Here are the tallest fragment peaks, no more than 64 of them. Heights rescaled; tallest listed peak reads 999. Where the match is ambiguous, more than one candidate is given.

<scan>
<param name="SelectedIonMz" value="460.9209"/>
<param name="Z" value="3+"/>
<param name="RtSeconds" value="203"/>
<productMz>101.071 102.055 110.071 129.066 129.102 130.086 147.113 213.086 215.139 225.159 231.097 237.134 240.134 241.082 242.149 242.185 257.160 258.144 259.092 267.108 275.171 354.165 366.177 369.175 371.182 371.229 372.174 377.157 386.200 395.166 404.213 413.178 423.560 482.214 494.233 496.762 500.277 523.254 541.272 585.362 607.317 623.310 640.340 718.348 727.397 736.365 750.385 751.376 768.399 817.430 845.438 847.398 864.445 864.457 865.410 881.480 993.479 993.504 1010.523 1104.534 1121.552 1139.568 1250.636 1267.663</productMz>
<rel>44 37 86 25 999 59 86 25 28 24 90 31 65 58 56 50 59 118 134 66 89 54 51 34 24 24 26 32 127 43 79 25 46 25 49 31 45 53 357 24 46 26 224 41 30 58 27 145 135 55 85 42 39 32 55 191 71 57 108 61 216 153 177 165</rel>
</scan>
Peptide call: LKEELQVHEQK
Conf.: almost certain
Other contenders: -
Modified residues: none | Theoretical neutral mass: 1379.7409 Da | Precursor error: -0.0 ppm | Intensity explained: 82% | Cleavages seen: 10 of 10 | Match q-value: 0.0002 | Observed mass: 1379.741 Da | Residues the ladder does not order: none
Peak annotations: {"101.071": "Imm-Q", "102.055": "Imm-E", "110.071": "Imm-H", "129.102": "y1-18", "130.086": "y1-17", "147.113": "y1", "225.159": "b2-17", "231.097": "EE-28 internal", "237.134": "VH internal", "241.082": "EE-18 internal", "242.149": "LQ internal", "242.185": "b2", "257.160": "y2-18", "258.144": "y2-17", "259.092": "EE internal", "267.108": "HE internal", "275.171": "y2", "354.165": "EEL-18 internal", "366.177": "VHE internal", "371.229": "b3", "372.174": "EEL internal", "377.157": "HEQ-18 internal", "386.200": "y3-18", "395.166": "HEQ internal", "404.213": "y3", "494.233": "QVHE internal", "496.762": "y8-18(2+)", "541.272": "y4", "623.310": "y5-17", "640.340": "y5", "750.385": "y6-18", "751.376": "y6-17", "768.399": "y6", "864.457": "y7-17", "881.480": "y7", "993.504": "y8-17", "1010.523": "y8", "1121.552": "y9-18", "1139.568": "y9", "1250.636": "y10-17", "1267.663": "y10"}

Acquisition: Sample details: material: cells. Peptides were generated by digestion with trypsin. Data acquired on Orbitrap Fusion Lumos.